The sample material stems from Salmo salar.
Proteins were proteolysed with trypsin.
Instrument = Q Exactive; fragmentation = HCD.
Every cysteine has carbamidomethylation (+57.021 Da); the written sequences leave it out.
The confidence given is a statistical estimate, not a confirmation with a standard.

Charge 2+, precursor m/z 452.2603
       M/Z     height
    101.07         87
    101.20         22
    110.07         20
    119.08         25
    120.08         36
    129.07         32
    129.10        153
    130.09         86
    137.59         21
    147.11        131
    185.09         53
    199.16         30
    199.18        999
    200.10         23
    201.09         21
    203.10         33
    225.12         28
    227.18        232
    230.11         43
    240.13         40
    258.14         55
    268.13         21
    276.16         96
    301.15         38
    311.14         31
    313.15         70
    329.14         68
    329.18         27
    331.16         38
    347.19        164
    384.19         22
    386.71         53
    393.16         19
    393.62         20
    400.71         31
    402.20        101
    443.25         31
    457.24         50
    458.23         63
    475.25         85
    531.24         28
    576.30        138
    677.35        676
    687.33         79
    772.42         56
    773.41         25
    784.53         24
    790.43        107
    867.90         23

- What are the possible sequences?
  LLTTQAEK, probability 99%

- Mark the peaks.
  immonium Q = 101.07 | y(1)-H2O = 129.10 | y(1)-NH3 = 130.09 | y(1) = 147.11 | int. TT-H2O = 185.09 | a(2) = 199.18 | int. QA = 200.10 | int. AE = 201.09 | int. TT = 203.10 | b(2) = 227.18 | int. TQ = 230.11 | y(2)-H2O = 258.14 | y(2) = 276.16 | int. TQA = 301.15 | int. QAE-H2O = 311.14 | int. TTQ-H2O = 313.15 | int. QAE = 329.14 | y(3)-H2O = 329.18 | int. TTQ = 331.16 | y(3) = 347.19 | y(7)-H2O²⁺ = 386.71 | int. TTQA = 402.20 | precursor-H2O²⁺ = 443.25 | y(4)-H2O = 457.24 | y(4)-NH3 = 458.23 | y(4) = 475.25 | y(5) = 576.30 | y(6) = 677.35 | y(7)-H2O = 772.42 | y(7)-NH3 = 773.41 | y(7) = 790.43

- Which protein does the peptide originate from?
  Apolipoprotein Ea (apoea, A0A1S3M355), residues 207 to 214.

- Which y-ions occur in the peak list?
  y1, y2, y3, y4, y5, y6 and y7.

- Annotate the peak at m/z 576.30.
  The peak at m/z 576.30 is the ion y(5), which here means the last 5 residues (TQAEK), charge 1+.

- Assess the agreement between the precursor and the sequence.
  By calculation the m/z is 452.2609, which means an error of -1.4 ppm.